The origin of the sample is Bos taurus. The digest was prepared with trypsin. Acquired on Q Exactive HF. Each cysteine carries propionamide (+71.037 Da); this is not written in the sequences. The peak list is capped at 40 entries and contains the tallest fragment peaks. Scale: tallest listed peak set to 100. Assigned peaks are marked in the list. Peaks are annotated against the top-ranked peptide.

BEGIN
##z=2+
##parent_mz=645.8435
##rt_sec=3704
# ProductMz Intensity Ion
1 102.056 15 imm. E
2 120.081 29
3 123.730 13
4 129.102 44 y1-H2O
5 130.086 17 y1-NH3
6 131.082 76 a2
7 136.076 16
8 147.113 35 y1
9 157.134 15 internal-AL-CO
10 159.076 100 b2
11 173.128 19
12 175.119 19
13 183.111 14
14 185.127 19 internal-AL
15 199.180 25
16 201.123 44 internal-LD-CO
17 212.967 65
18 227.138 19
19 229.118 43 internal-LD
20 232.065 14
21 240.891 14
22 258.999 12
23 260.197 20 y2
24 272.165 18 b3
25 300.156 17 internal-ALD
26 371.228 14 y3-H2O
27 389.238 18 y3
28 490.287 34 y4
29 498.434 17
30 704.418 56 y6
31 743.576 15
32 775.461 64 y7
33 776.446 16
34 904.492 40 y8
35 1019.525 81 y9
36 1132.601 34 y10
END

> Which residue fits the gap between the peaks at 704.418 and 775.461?
Here the gap is 71.043, a match for alanine (A) with its residue mass of 71.037.

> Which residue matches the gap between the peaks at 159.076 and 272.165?
The gap amounts to 113.089; the matching residue is leucine or isoleucine (L/I) at residue mass 113.084.

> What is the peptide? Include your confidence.
SALDEATLTELK, confident, 99%

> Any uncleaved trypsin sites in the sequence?
No missed cleavages.

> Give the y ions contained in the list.
y1, y2, y3, y4, y6, y7, y8, y9 and y10.

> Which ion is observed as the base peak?
The peak at m/z 159.076 belongs to b2, i.e. the first 2 residues (SA), charge 1+.

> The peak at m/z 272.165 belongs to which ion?
At m/z 272.165: b3, corresponding to the first 3 residues (SAL), charge 1+.